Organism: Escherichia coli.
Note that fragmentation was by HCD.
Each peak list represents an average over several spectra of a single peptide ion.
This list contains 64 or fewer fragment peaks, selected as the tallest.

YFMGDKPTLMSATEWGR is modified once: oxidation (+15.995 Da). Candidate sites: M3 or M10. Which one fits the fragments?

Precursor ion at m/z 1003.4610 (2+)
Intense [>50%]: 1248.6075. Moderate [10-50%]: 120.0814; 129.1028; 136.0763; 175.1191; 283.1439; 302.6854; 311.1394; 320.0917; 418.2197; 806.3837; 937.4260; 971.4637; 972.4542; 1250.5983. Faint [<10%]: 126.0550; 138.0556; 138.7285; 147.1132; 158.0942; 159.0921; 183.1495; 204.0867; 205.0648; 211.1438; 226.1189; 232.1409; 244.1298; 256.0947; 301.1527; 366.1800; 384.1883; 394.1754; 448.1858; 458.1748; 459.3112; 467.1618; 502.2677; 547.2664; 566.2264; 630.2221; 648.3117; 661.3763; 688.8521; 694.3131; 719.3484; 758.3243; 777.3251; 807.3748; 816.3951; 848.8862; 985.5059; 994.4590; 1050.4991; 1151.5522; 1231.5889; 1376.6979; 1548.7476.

M3 accounts for y8 at 937.4260, y11 at 1248.6075 and y12 at 1376.6979, which M10 cannot do. Result: site M3, YFM(+15.99)GDKPTLMSATEWGR.

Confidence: confident, 99%
Fragment assignments: 120.08 is imm. F | 136.08 is imm. Y | 158.09 is y1-NH3 | 159.09 is imm. W | 175.12 is y1 | 205.06 is M(+15.99)G internal | 232.14 is y2 | 244.13 is DK internal | 283.14 is a2 | 301.15 is GDK internal | 311.14 is b2 | 320.09 is M(+15.99)GD internal | 394.18 is b3-CH4SO | 418.22 is y3 | 448.19 is M(+15.99)GDK internal | 458.17 is b3 | 467.16 is FM(+15.99)GD internal | 547.27 is y4 | 566.23 is b5-CH4SO | 630.22 is b5 | 648.31 is y5 | 688.85 is y12++ | 694.31 is b6-CH4SO | 719.35 is y6 | 758.32 is b6 | 806.38 is y7 | 807.37 is y7 iso1 | 937.43 is y8 | 971.46 is precursor-CH4SO++ | 994.46 is precursor-H2O++ | 1050.50 is y9 | 1151.55 is y10 | 1231.59 is y11-NH3 | 1248.61 is y11 | 1376.70 is y12 | 1548.75 is y14